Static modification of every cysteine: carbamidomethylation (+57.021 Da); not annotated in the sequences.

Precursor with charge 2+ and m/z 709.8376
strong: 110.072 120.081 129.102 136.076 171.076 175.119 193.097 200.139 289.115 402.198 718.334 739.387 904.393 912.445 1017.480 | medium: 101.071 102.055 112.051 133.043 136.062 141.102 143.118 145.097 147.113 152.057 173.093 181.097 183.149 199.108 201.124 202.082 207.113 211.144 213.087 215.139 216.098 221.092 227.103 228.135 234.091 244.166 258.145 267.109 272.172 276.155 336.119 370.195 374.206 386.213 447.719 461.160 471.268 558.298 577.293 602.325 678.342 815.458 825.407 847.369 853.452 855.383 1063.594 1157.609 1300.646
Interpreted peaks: y1 +R at 175.119, y4 +PAQ at 471.268, y5 +S at 558.298, y6 +C at 718.334, y7 +E at 847.369, y8 +G at 904.393, y9 +L at 1017.480, b3 +SSN at 289.115, b4 +L at 402.198, a4 at 374.206, Imm-Q at 101.071, Imm-E at 102.055, Imm-C(cam) at 133.043
First choice: SSNLLGECSPAQR
Assignment confidence: very strong
Chemical formula: C56H95N19O22S
Monoisotopic mass: 1417.6620 Da
Intensity explained: 32%
Bonds covered: 8 of 12
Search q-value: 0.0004
From protein: Nuclear pore membrane glycoprotein 210 (Nup210, Q9QY81)
Protein positions: 1585-1597
Organism: Mus musculus
Order not shown by the fragments: S1-N3, P10-Q12

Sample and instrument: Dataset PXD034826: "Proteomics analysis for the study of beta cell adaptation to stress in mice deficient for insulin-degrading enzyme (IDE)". The sample was sourced from Mus musculus. The study asks how deficiency of insulin-degrading enzyme (IDE) affects protein homeostasis and the unfolded protein response in pancreatic beta cells. Islets from three IDE knockout and three wild-type non-obese diabetic (NOD) mice were compared by label-free proteomics, each sample injected three times. Conditions of this sample: strain: NOD; material: pancreatic islets. Protease used: trypsin. The mass spectrometer used for acquisition was timsTOF. The peak lists were processed by MaxQuant, which moves fragments of known charge to their 1+ m/z.